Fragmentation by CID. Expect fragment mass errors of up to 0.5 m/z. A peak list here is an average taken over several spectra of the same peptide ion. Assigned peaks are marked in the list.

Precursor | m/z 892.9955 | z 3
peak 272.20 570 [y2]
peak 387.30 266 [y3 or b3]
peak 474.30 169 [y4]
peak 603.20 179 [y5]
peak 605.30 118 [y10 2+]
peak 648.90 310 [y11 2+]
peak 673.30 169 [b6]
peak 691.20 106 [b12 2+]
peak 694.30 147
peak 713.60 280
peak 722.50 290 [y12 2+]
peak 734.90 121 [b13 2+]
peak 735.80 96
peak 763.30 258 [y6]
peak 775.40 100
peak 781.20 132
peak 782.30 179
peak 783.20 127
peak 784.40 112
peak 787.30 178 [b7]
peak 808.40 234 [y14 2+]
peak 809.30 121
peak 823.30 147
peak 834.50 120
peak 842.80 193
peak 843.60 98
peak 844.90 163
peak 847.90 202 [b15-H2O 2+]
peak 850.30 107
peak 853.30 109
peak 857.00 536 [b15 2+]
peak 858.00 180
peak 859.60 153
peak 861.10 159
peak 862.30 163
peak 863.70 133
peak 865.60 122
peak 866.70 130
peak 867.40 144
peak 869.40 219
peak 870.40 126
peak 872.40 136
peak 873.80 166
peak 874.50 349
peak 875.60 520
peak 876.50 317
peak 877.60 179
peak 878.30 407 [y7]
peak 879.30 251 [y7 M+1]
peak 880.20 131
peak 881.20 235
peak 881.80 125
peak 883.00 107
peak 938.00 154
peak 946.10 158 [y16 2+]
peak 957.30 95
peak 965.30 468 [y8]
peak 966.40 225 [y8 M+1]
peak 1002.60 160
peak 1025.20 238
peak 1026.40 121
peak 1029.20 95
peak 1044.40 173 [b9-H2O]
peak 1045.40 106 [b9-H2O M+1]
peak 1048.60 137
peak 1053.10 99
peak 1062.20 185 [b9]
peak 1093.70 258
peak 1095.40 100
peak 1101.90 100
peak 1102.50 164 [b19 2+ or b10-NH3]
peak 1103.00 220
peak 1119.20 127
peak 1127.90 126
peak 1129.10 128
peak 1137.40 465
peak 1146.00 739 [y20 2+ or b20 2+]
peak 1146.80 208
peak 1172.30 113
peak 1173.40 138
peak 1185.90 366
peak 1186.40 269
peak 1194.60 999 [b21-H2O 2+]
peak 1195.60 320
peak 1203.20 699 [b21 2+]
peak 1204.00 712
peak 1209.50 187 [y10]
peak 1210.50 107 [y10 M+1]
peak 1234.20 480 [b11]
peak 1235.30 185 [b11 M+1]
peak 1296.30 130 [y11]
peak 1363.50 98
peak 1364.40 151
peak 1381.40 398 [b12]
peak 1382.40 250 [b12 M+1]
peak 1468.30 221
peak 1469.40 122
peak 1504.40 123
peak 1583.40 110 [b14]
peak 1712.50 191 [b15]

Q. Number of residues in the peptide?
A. It contains 23 residues.

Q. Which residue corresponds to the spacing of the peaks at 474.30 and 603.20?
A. A difference of 128.90 is observed; it matches glutamate (E), residue mass 129.04.

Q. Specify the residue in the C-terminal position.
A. Arginine, symbol R.

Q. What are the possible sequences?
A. {"LLC[+57.0215]NGDNDC[+57.0215]GDFSDESDC[+57.0215]ESDPR": "99%"}

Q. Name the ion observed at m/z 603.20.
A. At m/z 603.20 the ion is y5, which denotes the last 5 residues (ESDPR), charge 1+.

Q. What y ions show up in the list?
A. y2, y4, y5, y6, y7, y8, y10, y11, y12, y14 and y16.

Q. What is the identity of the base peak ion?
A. m/z 1194.60 corresponds to b21-H2O 2+, i.e. the first 21 residues (LLCNGDNDCGDFSDESDCESD), charge 2+ after loss of water.